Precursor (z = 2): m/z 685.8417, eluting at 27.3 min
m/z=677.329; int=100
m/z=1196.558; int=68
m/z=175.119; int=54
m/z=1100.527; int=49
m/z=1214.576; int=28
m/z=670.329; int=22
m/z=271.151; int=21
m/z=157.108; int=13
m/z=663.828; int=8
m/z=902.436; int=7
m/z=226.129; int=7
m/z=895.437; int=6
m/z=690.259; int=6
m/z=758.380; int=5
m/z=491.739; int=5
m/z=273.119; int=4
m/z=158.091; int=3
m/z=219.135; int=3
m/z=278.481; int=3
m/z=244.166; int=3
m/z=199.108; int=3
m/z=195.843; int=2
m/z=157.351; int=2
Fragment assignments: {"y1 +R": 175.119, "y7": 758.380, "y9 +GS": 902.436, "y11 +PT": 1100.527, "y12 +N": 1214.576, "b2 +RN": 271.151, "b7": 670.329, "b9 +PQ": 895.437, "b10²⁺ +S": 491.739, "b12 +VD": 1196.558, "y1-H2O": 157.108, "y1-NH3": 158.091, "y2-NH3": 273.119, "precursor-NH3²⁺": 677.329, "internal-PT": 199.108}
Hits: {"RNPTGSGPQSVDR": "99%"}
Modifications: none
Molecular formula: C54H91N21O21
Calculated mass: 1369.6698 Da
Precursor mass error: -0.7 ppm
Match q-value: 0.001
Neutral mass: 1369.669 Da
Stretches of unproven order: P3-T4, G5-S6, P8-Q9, V11-D12

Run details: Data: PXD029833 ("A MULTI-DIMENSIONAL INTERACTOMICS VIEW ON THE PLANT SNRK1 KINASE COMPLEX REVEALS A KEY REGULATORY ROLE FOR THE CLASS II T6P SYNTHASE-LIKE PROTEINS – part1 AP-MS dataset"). The sample analysed here came from Arabidopsis thaliana. GSrhino tag affinity purification on IgG magnetic beads from total protein extracts (some with DSP cross-linking or digitonin, or TAP), on-bead or in-solution Trypsin/Lys-C digestion, label-free LC-MS/MS on LTQ Orbitrap Velos or Q Exactive. Digestion enzyme: trypsin.